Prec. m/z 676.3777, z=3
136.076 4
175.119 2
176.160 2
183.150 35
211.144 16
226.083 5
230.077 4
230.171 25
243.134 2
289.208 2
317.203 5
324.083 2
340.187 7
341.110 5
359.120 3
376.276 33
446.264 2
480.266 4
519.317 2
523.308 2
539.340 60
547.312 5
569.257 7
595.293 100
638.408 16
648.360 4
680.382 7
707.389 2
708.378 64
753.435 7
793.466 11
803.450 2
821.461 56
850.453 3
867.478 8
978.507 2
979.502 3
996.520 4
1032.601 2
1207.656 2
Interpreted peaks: y1 +K(+229.16) = 376.276, y2 +Y = 539.340, y3 +V = 638.408, y4 +D = 753.435, y5 +N = 867.478, y6 +E = 996.520, b1 +(+229.16)-S = 317.203, b2 +Y = 480.266, b3 +D = 595.293, b4 +L = 708.378, b5 +L = 821.461, y5-NH3 = 850.453, y6-H2O = 978.507, y6-NH3 = 979.502, b5-H2O = 803.450, a1 = 289.208, a4 = 680.382, a5 = 793.466, int. LP-CO = 183.150, int. LP = 211.144, int. ND = 230.077, int. IE = 243.134, int. PIE = 340.187, int. END-H2O = 341.110, int. END = 359.120, int. PIEND = 569.257, immonium Y = 136.076, tag ion = 230.171
Call: (+229.16)-SYDLLPIENDVYK(+229.16) [99%]
Formula: C88[13C]8H149N17[15N]2O28
Theoretical neutral mass: 2026.1029 Da
Mass error: +4.1 ppm
Intensity explained: 94%
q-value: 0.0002
Protein: Syntaxin-binding protein 1 (Stxbp1, O08599)
Species: Mus musculus
Observed mass: 2026.111 Da
Stretches of unproven order: P6-I7

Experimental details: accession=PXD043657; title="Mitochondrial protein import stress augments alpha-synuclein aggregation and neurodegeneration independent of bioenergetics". The sample was sourced from Mus musculus. Sample details: material: spinal cord, Triton X-100 insoluble fraction; extract: 0.5% Triton X-100 insoluble fraction. Proteins were cut into peptides with trypsin. Spectra from Orbitrap Fusion Lumos.